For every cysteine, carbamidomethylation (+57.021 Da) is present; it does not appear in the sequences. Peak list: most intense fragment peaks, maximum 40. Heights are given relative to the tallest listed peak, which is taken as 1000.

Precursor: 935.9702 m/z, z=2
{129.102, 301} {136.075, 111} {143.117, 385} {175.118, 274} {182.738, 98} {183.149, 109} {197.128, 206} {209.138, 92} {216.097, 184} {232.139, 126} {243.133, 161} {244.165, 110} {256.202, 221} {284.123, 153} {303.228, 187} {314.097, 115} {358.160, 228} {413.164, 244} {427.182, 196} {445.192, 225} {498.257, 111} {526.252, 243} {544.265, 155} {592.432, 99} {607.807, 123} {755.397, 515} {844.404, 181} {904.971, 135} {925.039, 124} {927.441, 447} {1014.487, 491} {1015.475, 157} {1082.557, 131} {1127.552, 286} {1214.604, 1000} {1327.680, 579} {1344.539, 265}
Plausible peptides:
1) IEDSVISLSGDHCIIGR | 99%
Elemental formula: C78H131N23O28S | Share of listed intensity explained: 58% | Backbone bonds with an ion: 11 of 16 | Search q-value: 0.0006 | Cleavage: one end was not made by the enzyme
Annotation: 175.118 y1, 232.139 y2, 755.397 y6, 927.441 y8, 1014.487 y9, 1127.552 y10, 1214.604 y11, 607.807 y11(2+), 1327.680 y12, 243.133 b2, 358.160 b3, 445.192 b4, 544.265 b5, 427.182 b4-18, 526.252 b5-18

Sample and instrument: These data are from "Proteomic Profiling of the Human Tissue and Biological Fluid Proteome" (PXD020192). The biological source of the sample is Homo sapiens. Recorded for this sample: material: medulla oblongata; clinical group: normal. The digesting enzyme was trypsin. Tandem mass spectra were obtained on Q Exactive HF by means of HCD fragmentation.